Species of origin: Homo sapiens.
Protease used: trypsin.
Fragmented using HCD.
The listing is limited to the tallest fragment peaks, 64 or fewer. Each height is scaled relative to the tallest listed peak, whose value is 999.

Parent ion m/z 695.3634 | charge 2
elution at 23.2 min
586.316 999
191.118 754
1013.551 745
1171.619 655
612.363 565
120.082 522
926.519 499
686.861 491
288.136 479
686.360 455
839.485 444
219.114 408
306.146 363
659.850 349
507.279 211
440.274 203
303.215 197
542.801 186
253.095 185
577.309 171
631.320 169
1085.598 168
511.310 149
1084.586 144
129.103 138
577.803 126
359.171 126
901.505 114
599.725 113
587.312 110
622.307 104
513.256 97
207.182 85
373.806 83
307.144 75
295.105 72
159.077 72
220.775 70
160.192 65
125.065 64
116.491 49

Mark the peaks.
120.082 F immonium, 129.103 y(1)-H2O, 159.077 internal SA, 191.118 a(2), 219.114 b(2), 288.136 b(3)-H2O, 303.215 y(2), 306.146 b(3), 359.171 b(4)-H2O, 440.274 y(3), 507.279 y(9)++, 511.310 y(4), 542.801 y(10)++, 577.309 y(11)-H2O++, 577.803 y(11)-NH3++, 586.316 y(11)++, 612.363 y(5), 622.307 b(12)++, 659.850 y(12)++, 686.360 prec-H2O++, 686.861 prec-NH3++, 839.485 y(7), 926.519 y(8), 1013.551 y(9), 1084.586 y(10), 1085.598 y(10) isotope, 1171.619 y(11)

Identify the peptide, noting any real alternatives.
AFSASSNLTAHRK
Confidence: 0.99